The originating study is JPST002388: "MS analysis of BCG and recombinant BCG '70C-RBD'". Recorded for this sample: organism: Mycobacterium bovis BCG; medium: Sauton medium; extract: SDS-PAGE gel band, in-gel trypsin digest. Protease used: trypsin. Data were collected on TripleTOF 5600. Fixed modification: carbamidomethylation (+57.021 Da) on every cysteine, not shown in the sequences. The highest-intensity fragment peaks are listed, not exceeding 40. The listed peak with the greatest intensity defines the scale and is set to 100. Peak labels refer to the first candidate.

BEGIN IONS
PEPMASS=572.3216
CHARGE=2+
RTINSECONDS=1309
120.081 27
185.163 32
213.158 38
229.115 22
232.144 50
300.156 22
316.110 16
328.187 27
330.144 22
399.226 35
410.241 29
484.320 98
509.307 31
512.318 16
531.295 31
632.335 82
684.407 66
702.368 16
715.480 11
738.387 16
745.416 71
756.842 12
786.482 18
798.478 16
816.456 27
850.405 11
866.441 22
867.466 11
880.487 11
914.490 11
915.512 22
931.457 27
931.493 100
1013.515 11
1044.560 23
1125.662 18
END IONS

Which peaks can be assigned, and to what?
y2+ +GR at 232.14, y5+ +ALD at 531.30, y6+ +T at 632.34, y7+ +L at 745.42, y8+ +A at 816.46, y9+ +D at 931.49, y10+ +L at 1044.56, b2+ +VL at 213.16, b3+ +D at 328.19, b4+ +A at 399.23, y3-NH3+ at 330.14, a2+ at 185.16, int(LDA) at 300.16

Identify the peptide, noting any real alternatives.
1. VLDALTALDGR | confident

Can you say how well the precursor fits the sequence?
Calculated m/z: 572.3220; error: -0.8 ppm.

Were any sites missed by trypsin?
No missed sites.

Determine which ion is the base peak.
It is y9+ at m/z 931.493: the last 9 residues (DALTALDGR), charge 1+.